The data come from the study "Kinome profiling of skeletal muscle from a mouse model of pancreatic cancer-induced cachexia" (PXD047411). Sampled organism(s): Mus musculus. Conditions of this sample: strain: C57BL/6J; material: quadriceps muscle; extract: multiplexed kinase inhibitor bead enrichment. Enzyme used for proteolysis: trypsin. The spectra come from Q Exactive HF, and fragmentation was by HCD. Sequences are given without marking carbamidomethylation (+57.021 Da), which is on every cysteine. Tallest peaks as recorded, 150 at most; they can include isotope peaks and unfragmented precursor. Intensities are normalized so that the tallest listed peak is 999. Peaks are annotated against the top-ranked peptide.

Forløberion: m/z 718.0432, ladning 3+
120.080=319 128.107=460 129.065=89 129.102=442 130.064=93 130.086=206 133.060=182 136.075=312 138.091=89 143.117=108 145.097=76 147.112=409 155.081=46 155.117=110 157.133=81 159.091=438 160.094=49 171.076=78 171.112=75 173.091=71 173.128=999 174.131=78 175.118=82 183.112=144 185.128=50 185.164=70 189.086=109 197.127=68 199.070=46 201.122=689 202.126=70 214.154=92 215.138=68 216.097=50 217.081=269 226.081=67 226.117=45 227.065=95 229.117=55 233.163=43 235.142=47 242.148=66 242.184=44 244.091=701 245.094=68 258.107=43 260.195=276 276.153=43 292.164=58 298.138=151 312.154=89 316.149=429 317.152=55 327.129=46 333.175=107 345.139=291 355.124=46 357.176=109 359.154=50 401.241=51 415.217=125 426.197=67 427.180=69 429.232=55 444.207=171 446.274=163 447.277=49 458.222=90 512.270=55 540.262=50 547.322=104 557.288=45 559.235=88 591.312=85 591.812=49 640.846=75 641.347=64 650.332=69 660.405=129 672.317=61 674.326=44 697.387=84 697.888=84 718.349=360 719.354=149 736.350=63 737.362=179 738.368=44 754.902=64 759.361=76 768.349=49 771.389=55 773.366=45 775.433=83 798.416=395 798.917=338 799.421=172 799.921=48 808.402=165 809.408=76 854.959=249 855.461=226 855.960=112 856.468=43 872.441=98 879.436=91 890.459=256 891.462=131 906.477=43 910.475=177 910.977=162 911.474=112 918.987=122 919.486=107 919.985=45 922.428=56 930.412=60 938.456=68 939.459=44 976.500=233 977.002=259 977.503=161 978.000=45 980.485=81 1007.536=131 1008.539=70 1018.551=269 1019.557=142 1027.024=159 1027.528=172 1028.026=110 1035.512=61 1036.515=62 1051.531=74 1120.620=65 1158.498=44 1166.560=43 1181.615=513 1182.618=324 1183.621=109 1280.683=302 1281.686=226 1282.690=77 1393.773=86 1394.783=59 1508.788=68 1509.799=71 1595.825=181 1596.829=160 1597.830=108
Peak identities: 173.128 a2, 244.091 internal-DQ, 201.122 b2, 1181.615 y9, 129.102 y1-H2O, 159.091 immonium W, 316.149 b3, 147.112 y1, 798.416 y13(2+), 798.917 y13(2+) isotope, 1182.618 y9 isotope, 136.075 immonium Y, 1280.683 y10, 345.139 internal-TDQ, 260.195 y2, 217.081 internal-TD, 1018.551 y8, 977.002 y16(2+) isotope, 890.459 y7, 854.959 y14(2+), 976.500 y16(2+), 1281.686 y10 isotope, 855.461 y14(2+) isotope, 130.086 y1-NH3, 1595.825 y13, 910.475 y15-NH3(2+), 799.421 y13(2+) 2nd isotope, 1027.528 y17(2+) isotope, 444.207 b4, 446.274 y3, 910.977 y15-NH3(2+) isotope, 977.503 y16(2+) 2nd isotope, 1596.829 y13 isotope, 1027.024 y17(2+), 298.138 b3-H2O, 183.112 b2-H2O, 1019.557 y8 isotope, 891.462 y7 isotope, 660.405 y5, 415.217 internal-SDIV, 918.987 y15(2+), 911.474 y15-NH3(2+) 2nd isotope, 855.960 y14(2+) 2nd isotope, 1028.026 y17(2+) 2nd isotope, 189.086 internal-TD-CO, 1183.621 y9 2nd isotope, 357.176 internal-DQI, 1597.830 y13 2nd isotope, 919.486 y15(2+) isotope, 547.322 y4, 872.441 b8, 214.154 internal-QI-CO, 458.222 internal-TDQI, 1393.773 y11, 591.312 y9(2+), 697.888 y11(2+) isotope, 697.387 y11(2+), 775.433 y6, 174.131 a2 isotope, 1282.690 y10 2nd isotope, 640.846 y10(2+), 1509.799 y12 isotope, 202.126 b2 isotope, 427.180 b4-NH3, 938.456 b16-NH3(2+), 1508.788 y12, 197.127 internal-LT-H2O, 245.094 internal-DQ isotope, 215.138 internal-LT, 426.197 b4-H2O, 242.148 internal-QI, 641.347 y10(2+) isotope, 754.902 y12(2+), 1394.783 y11 isotope, 292.164 internal-YK, 229.117 internal-DI, 317.152 b3 isotope, 429.232 internal-ISDI, 540.262 b5-NH3, 359.154 internal-KDD, 216.097 internal-DQ-CO, 160.094 immonium W isotope, 447.277 y3 isotope, 591.812 y9(2+) isotope, 799.921 y13(2+) 3rd isotope, 199.070 internal-TD-H2O, 327.129 internal-TDQ-H2O, 919.985 y15(2+) 2nd isotope, 978.000 y16(2+) 3rd isotope, 557.288 b5, 242.184 y2-H2O, 856.468 y14(2+) 3rd isotope
Top hit: VTDQISDIVYKDDLTWLK - confident, 99%
PTMs: none; Formula: C98H154N22O32; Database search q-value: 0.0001; Protein's organism: Mus musculus; Measured neutral mass: 2151.108 Da; Order not fixed by the main ion series: none